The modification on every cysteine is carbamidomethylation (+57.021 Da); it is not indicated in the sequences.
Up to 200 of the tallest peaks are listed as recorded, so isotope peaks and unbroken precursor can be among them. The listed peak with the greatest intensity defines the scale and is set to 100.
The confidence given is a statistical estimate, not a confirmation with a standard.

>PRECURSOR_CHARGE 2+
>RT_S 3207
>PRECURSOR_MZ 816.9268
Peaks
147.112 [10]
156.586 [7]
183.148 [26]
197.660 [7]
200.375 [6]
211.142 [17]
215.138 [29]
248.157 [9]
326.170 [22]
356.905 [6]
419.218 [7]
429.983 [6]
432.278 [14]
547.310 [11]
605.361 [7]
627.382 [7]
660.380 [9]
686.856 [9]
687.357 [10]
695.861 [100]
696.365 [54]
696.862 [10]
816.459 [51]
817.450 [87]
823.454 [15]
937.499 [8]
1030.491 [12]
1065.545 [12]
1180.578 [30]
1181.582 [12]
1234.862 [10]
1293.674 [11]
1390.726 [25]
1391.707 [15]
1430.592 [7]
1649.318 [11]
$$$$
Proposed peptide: ELPLDQNYIDALTK (very high)
PTMs: none
Mass error: -1.0 ppm
Explained intensity: 64%
Bonds covered: 11 of 13
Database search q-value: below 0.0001
Taxon: Caenorhabditis elegans
Neutral mass: 1631.839 Da
Identified fragments: y1 at 147.112 | internal LP-CO at 183.148 | internal LP at 211.142 | a2 at 215.138 | y2 at 248.157 | internal PLD at 326.170 | y4 at 432.278 | y5 at 547.310 | y6 at 660.380 | y12-H2O++ at 686.856 | y12-NH3++ at 687.357 | y12++ at 695.861 | y12++ M+1 at 696.365 | y12++ M+2 at 696.862 | y7 at 823.454 | y8 at 937.499 | y9 at 1065.545 | y10 at 1180.578 | y10 M+1 at 1181.582 | y11 at 1293.674 | y12 at 1390.726

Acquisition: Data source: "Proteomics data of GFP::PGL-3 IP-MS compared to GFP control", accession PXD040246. Sample source (organism): Caenorhabditis elegans. Recorded for this sample: material: embryos; treatment: heat stress (26 °C); extract: GFP-Trap immunoprecipitation. Protease: trypsin. Mass spectrometer: Orbitrap Exploris 480. Fragmentation method: HCD.